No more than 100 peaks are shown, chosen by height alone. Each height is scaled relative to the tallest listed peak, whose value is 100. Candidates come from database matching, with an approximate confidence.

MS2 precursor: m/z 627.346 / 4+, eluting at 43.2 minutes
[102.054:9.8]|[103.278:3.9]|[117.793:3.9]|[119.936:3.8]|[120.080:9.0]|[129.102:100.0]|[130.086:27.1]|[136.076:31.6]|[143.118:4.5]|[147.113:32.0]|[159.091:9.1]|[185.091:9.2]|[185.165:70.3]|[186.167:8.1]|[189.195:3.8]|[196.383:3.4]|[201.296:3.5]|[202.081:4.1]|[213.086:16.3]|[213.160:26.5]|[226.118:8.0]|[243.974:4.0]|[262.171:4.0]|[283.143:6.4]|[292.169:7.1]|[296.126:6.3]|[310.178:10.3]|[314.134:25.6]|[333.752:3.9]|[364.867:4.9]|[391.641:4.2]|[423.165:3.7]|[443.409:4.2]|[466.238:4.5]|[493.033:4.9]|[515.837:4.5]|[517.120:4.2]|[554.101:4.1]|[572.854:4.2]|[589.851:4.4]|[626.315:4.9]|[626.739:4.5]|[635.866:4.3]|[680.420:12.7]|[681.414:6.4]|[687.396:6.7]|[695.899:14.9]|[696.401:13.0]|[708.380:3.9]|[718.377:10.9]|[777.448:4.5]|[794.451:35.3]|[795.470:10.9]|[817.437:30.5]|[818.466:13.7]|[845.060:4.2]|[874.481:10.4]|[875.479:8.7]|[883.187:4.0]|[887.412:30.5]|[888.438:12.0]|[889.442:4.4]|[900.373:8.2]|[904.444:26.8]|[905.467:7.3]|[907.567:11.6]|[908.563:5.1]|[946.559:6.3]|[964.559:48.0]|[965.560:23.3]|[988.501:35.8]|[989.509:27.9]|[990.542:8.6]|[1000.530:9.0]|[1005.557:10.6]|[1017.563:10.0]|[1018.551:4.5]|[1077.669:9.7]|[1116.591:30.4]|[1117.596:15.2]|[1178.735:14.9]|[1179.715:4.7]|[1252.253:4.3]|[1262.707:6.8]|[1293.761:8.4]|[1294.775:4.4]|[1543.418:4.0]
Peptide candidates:
1) VLWRFDGNKPDTLGLNTRLYK: 0.99
Mods: none
Elemental formula: C115H180N32O31
Matched intensity: 62%
Observed mass: 2505.355 Da
Order not fixed by the main ion series: V1-L2, W3-D6, G7-N8, P10-D11, T12-L13, G14-L15, T17-L19
Fragment ions:
- 120.080: imm F
- 129.102: y1-H2O
- 130.086: y1-NH3
- 136.076: imm Y
- 147.113: y1
- 159.091: imm W
- 185.091: int PD-CO
- 185.165: a2
- 186.167: a2 iso1
- 213.086: int PD
- 213.160: b2
- 296.126: int PDT-H2O
- 310.178: y2
- 314.134: int PDT
- 589.851: y10++
- 680.420: y5
- 695.899: y12++
- 696.401: y12++ iso1
- 794.451: y6
- 817.437: b6
- 905.467: b16-NH3++
- 946.559: y8-H2O
- 964.559: y8
- 965.560: y8 iso1
- 988.501: b8
- 989.509: b8 iso1
- 1116.591: b9
- 1117.596: b9 iso1

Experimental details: The analysed material came from Homo sapiens. The proteins underwent trypsin digestion. Fragmentation was carried out by HCD.